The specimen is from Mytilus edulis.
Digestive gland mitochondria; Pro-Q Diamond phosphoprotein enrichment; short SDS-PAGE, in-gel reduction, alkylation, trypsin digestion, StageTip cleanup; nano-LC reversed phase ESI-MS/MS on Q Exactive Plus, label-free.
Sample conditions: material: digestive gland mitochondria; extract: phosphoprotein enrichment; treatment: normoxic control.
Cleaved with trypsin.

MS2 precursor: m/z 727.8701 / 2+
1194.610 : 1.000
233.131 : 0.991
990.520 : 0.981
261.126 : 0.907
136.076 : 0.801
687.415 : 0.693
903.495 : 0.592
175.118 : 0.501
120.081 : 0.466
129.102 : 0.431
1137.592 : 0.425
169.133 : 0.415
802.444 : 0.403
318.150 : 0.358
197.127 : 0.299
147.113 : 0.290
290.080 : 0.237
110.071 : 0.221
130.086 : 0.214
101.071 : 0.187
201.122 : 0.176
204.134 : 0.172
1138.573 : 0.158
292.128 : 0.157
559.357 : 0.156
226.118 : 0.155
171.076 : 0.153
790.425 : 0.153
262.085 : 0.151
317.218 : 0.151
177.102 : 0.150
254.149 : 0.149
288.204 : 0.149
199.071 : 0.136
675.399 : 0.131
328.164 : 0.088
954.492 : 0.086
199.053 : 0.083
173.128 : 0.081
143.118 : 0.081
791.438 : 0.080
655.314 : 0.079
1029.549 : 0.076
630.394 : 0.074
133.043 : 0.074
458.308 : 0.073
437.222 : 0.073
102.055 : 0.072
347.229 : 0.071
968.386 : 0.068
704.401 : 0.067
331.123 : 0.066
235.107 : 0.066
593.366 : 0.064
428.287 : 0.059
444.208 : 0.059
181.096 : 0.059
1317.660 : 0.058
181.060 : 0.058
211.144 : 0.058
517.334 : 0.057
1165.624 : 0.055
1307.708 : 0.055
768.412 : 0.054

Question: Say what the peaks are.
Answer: 120.081 = imm. F; 175.118 = y1; 197.127 = b2-CH4SO; 233.131 = a2; 235.107 = internal FS; 254.149 = b3-CH4SO; 261.126 = b2; 288.204 = y2; 292.128 = internal GFS; 318.150 = b3; 458.308 = y4; 559.357 = y5; 630.394 = y6; 687.415 = y7; 802.444 = y8; 903.495 = y9; 990.520 = y10; 1137.592 = y11; 1194.610 = y12; 1307.708 = y13

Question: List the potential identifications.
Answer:
* M(ox)LGFSTDGATAVLR	firm, 99%